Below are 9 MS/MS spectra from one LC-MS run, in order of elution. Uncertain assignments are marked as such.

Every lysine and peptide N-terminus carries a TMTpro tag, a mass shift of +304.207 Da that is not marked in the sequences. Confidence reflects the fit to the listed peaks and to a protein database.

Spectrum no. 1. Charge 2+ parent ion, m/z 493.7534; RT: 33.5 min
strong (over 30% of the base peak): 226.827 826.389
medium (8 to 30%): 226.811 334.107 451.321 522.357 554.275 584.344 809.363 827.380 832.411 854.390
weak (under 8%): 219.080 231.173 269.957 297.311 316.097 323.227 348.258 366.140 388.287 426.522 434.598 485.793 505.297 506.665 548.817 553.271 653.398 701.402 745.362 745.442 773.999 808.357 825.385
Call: no peptide assigned

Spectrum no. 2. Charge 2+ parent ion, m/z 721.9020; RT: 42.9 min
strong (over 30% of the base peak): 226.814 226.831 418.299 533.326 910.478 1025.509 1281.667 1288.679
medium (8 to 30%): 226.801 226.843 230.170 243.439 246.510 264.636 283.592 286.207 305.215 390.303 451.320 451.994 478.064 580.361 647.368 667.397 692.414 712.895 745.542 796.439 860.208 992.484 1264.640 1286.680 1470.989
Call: none found

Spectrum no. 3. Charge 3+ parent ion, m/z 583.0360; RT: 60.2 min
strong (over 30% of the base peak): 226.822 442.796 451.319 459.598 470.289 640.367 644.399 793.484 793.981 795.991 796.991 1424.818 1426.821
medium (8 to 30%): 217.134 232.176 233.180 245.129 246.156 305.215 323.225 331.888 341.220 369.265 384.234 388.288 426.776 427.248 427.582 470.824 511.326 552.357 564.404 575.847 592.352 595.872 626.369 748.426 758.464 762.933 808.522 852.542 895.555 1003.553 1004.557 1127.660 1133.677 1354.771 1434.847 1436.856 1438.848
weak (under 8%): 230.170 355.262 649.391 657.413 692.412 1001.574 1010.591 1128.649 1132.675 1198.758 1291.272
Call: KDSPFLK - 70%; other - 30%
Fragment annotation: {"451.32": "y1+", "564.40": "y2+", "808.52": "y4+", "895.56": "y5+", "1010.59": "y6+", "369.27": "b1++", "852.54": "b2+", "426.78": "b2++", "470.29": "b3++", "592.35": "b5++", "305.22": "intact tag"}

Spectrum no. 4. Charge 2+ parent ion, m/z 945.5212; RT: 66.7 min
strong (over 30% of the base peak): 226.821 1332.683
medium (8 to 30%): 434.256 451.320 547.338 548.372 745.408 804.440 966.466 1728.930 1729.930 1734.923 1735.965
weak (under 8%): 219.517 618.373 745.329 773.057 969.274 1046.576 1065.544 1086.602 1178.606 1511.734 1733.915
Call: no reliable match

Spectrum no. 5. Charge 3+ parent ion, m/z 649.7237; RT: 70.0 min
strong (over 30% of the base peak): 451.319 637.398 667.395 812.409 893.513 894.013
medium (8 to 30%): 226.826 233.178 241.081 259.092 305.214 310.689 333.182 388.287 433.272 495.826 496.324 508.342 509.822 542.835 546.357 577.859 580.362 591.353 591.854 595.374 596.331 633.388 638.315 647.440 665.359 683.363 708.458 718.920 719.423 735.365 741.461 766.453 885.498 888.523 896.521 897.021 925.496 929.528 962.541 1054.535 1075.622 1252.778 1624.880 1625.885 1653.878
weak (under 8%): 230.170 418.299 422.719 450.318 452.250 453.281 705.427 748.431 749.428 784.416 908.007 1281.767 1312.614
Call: M(+15.99)ARILIVYESK - 40%; M(+15.99)ARILIYVESK - 10%; other - 50%
The order of two neighbouring residues is in doubt.
Fragment annotation, taking the likeliest candidate: {"451.32": "y1+", "667.40": "y3+", "929.53": "y5+", "452.25": "b1+", "453.28": "b5++", "509.82": "b6++", "888.52": "b5-NH3+", "305.21": "intact tag"}
Likely co-fragmented peptide: QYSELEEEWK, 3+, precursor 650.34. Ions: y2+ 637.40, b3+ 683.36, b4+ 812.41, b5+ 925.50, b6+ 1054.54, b8+ 1312.61

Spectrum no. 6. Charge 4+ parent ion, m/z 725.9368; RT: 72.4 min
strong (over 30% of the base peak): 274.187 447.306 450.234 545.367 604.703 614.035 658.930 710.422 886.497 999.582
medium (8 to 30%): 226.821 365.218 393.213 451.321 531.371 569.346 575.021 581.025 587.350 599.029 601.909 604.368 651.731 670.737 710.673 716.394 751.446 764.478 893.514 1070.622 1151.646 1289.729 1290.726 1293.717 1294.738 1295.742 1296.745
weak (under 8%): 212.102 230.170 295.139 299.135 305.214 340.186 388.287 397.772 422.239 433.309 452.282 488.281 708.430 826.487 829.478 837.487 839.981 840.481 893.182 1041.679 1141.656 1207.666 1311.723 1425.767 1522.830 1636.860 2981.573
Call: none found

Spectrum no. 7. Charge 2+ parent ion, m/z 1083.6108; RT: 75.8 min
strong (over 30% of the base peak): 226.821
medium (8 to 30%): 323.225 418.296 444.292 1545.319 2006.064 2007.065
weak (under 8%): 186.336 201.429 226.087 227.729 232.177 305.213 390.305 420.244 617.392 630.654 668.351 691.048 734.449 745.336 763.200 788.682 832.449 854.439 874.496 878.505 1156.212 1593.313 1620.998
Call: unknown

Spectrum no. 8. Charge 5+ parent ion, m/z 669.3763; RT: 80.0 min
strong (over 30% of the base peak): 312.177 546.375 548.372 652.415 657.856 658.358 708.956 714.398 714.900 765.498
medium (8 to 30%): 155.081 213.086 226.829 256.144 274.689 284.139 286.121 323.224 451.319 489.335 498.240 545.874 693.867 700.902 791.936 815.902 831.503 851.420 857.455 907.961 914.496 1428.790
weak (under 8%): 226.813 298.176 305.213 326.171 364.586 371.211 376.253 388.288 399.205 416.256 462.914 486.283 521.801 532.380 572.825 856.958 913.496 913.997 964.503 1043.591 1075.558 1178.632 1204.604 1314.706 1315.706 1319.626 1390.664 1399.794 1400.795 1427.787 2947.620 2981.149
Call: no reliable match

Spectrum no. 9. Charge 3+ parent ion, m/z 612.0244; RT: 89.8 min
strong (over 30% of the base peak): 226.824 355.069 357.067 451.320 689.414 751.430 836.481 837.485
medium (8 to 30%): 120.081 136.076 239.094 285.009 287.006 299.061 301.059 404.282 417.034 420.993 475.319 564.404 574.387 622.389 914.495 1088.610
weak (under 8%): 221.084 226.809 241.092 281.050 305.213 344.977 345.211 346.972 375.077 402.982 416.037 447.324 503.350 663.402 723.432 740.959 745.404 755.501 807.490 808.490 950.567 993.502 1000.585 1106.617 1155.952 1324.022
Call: GLFEYLDQIK - 95%
Mods: only the fixed ones
Mass error: -1.1 ppm
Protein match: UvrABC system protein A (uvrA, Q6MRC9)
Fragment annotation: {"451.32": "y1+", "564.40": "y2+", "807.49": "y4+", "475.32": "b2+", "622.39": "b3+", "751.43": "b4+", "914.50": "b5+", "447.32": "a2+", "723.43": "a4+", "120.08": "imm(F)", "136.08": "imm(Y)", "305.21": "intact tag"}

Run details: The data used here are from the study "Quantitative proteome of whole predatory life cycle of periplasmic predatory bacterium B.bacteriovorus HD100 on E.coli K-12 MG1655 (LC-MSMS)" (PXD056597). Species: Bdellovibrio bacteriovorus HD100. Experimental condition: strain: HD100 and K-12 MG1655; material: cell pellet; genotype: wild type; medium: Ca/HEPES buffer. Digestion: trypsin. Note that the instrument was Orbitrap Fusion Lumos.